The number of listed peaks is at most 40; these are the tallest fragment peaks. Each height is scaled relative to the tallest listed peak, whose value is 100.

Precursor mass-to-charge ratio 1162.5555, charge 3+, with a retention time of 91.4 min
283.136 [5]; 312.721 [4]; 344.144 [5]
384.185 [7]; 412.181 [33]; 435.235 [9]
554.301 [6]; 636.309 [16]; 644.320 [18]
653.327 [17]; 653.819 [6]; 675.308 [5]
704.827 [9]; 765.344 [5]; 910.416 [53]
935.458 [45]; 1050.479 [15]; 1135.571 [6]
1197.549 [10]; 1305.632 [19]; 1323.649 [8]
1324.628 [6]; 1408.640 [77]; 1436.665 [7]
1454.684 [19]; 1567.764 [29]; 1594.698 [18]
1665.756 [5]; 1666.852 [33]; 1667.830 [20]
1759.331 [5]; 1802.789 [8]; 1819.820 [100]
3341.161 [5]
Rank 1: EDVLGVGHTGGITSMLVPGAGEPNFDGLESNPYR
Confidence in the match: 90%
Competing matches: none
Modifications: none
Bonds covered: 15 of 33
Organism: Homo sapiens
Measured neutral mass: 3484.645 Da
Residues the ladder does not order: E1-V3, L4-I12, T13-S14, P18-G19, G21-E22, P23-N24, G27-L28, S30-N31, P32-R34
Interpreted peaks: b(3) (344.144), PGAGE internal (412.181), y(3) (435.235), y(5) (636.309), b(14)-H2O++ (653.327), y(12)++ (704.827), y(6) (765.344), y(17)++ (910.416), y(8) (935.458), y(9) (1050.479), b(12) (1135.571), y(10) (1197.549), b(14)-H2O (1305.632), b(14) (1323.649), y(12) (1408.640), b(15)-H2O (1436.665), b(15) (1454.684), b(16) (1567.764), y(14) (1594.698), y(15) (1665.756), b(17) (1666.852), y(17)-NH3 (1802.789), y(17) (1819.820)

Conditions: The sample was prepared from Homo sapiens. Recorded for this sample: clinical group: rheumatoid arthritis; material: CD4+ T cells; treatment: tocilizumab; time: 4 months; method: LC-MS/MS Q Exactive. The fragments were produced by HCD.